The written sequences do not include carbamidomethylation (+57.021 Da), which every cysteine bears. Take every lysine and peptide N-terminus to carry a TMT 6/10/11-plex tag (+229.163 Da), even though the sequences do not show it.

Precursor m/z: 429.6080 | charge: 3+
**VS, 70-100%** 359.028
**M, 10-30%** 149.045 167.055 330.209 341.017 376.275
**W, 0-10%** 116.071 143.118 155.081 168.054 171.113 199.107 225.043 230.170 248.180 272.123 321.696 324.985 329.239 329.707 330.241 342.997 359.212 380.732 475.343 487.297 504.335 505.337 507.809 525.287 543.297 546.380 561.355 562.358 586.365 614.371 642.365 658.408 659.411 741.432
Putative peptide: EPSVVAVK (prob. 0.90)
Mods: only the fixed ones
Formula: C53[13C]8H105N11[15N]2O16
Theoretical neutral mass: 1285.8011 Da
Precursor mass error: +0.8 ppm
Explained intensity: 17%
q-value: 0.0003
Taxon: Oceanidesulfovibrio marinus
Order not shown by the fragments: P2-S3
Explained peaks: 230.170 cleaved tag, 359.212 b1, 376.275 y1, 475.343 y2, 525.287 b3-H2O, 543.297 b3, 546.380 y3, 614.371 a4, 642.365 b4, 741.432 b5

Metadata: The sample under study is from Oceanidesulfovibrio marinus. The sample: run type: fraction series; strain: CS1; material: cells. The enzyme used for digestion was trypsin. Instrument and fragmentation method: Q Exactive Plus, HCD.